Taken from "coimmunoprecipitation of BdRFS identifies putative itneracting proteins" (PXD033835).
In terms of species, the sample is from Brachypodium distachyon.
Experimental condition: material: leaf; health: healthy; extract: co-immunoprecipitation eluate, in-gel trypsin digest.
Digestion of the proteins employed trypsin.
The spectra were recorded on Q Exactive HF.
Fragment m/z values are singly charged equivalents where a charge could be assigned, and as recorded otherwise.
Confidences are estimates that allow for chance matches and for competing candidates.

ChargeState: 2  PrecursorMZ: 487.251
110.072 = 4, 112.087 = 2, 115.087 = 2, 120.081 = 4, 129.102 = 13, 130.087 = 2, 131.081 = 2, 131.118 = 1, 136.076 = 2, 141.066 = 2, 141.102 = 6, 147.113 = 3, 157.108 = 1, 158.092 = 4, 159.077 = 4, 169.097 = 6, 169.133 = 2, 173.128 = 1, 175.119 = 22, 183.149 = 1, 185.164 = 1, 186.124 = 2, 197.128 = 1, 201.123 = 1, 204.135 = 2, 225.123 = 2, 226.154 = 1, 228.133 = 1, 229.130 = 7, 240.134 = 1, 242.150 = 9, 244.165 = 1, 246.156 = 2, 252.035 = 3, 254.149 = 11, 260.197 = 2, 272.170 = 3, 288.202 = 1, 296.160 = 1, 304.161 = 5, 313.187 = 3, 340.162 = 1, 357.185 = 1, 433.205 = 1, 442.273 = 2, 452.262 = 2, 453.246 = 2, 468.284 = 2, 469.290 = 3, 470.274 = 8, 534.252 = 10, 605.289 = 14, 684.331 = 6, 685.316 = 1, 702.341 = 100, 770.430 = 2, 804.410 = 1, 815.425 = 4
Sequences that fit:
1) ASLPATEER: high
Modified residues: none; Chemical formula: C40H68N12O16; Calculated monoisotopic mass: 972.4876 Da; Intensity explained: 67%; Bond coverage: 7 of 8; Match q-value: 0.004; Source protein: Serine hydroxymethyltransferase (LOC100843106, I1GNI8); Residues: 30-38; Protein's organism: Brachypodium distachyon; Neutral mass: 972.487 Da; Residues the ladder does not order: A1-S2
Assignments: R-NH3 immonium at 112.09, a2 at 131.08, b2-H2O at 141.07, int PA-CO at 141.10, y1-H2O at 157.11, y1-NH3 at 158.09, b2 at 159.08, int PA at 169.10, int SL-CO at 173.13, y1 at 175.12, int SL at 201.12, a3 at 244.17, b3-H2O at 254.15, y2 at 304.16, y3 at 433.21, y4 at 534.25, y5 at 605.29, y6-H2O at 684.33, y6-NH3 at 685.32, y6 at 702.34, y7 at 815.43